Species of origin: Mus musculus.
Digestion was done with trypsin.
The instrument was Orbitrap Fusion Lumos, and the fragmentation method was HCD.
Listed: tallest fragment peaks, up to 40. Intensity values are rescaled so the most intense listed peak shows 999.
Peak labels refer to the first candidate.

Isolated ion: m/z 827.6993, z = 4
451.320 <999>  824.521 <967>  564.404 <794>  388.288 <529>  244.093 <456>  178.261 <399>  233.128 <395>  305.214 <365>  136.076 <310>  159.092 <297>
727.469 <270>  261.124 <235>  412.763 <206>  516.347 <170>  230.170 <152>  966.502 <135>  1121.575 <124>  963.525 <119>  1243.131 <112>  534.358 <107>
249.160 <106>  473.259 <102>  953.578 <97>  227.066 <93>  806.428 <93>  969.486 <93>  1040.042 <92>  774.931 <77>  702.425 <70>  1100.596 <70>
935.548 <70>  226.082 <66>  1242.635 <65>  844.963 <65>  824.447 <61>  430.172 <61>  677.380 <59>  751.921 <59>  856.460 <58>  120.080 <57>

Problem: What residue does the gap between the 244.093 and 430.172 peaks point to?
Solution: It works out to 186.079, which fits tryptophan (W) (residue mass 186.079).

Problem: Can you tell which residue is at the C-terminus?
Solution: The residue is lysine (K).

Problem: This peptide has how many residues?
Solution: The peptide is 18 residues long.

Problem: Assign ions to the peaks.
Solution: y1 451.320, y2 564.404, y3 727.469, y4 824.521, y4 2+ 412.763, b2 244.093, b3 430.172, b5 963.525, b10 2+ 966.502, b11 2+ 1040.042, b12 2+ 1121.575, b14 2+ 1242.635, y5-H2O 935.548, b2-H2O 226.082, b2-NH3 227.066, b5-H2O 2+ 473.259, int(PY-CO) 233.128, int(PY) 261.124, int(TK[+304.2071]-H2O) 516.347, int(TK[+304.2071]) 534.358, int(EDK[+304.2071]) 677.380, int(EEDK[+304.2071]) 806.428, int(EDK[+304.2071]F) 824.447, immonium F 120.080, immonium Y 136.076, immonium W 159.092, whole tag 305.214, b14 2+ isotope 1243.131

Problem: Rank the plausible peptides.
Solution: {"DQWTK[+304.2071]YEEDK[+304.2071]FYLEPYLK[+304.2071]": "high, 99%"}

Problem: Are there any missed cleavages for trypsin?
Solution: 2 missed, following K5 and K10.

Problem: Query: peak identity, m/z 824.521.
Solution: m/z 824.521: y4, the last 4 residues (PYLK), charge 1+.